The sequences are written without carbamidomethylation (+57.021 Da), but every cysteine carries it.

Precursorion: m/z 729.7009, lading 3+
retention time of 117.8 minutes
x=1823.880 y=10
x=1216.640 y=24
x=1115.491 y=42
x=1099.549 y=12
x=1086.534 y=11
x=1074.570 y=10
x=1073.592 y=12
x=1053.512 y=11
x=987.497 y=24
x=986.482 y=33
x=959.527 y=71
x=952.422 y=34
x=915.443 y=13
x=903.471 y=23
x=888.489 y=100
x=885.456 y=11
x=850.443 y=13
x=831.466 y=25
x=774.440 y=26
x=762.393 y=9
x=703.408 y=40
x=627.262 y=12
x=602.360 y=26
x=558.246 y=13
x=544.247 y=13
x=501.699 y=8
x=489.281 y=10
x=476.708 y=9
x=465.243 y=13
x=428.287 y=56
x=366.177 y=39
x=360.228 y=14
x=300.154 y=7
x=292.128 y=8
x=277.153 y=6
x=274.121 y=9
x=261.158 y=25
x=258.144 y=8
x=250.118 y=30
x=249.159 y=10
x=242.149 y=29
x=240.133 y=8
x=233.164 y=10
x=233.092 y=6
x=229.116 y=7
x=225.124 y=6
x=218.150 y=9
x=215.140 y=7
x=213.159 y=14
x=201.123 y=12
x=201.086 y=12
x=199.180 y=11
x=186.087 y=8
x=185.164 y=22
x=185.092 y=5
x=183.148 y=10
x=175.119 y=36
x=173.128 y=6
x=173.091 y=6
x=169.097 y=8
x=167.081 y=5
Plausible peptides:
1. LCESHPVEYIAGGATLNSIR | 99%
Mods: only the fixed ones | Elemental formula: C94H151N27O31S | Calculated mass: 2186.0790 Da | Share of listed intensity explained: 49% | Bond coverage: 12 of 19 | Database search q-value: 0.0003
Matched peaks: 175.119 [y(1)+], 489.281 [y(4)+], 602.360 [y(5)+], 703.408 [y(6)+], 774.440 [y(7)+], 831.466 [y(8)+], 888.489 [y(9)+], 959.527 [y(10)+], 274.121 [b(2)+], 627.262 [b(5)+], 952.422 [b(8)+], 476.708 [b(8)++], 1115.491 [b(9)+], 558.246 [b(9)++], 173.091 [int. AT], 173.128 [int. SI-CO], 186.087 [int. AGG], 201.123 [int. SI], 215.140 [int. TL], 229.116 [int. VE], 242.149 [int. IAG], 249.159 [int. YI-CO], 277.153 [int. YI]

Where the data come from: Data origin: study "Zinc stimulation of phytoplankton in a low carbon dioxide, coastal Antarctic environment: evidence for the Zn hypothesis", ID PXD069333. Recorded for this sample: organism: marine phytoplankton community (marine metagenome); material: seawater particulate biomass on GFF filter; setting: coastal Antarctic surface ocean, shipboard incubation; treatment: iron + zinc. The enzyme used for digestion was trypsin. The spectra were recorded on Orbitrap Fusion.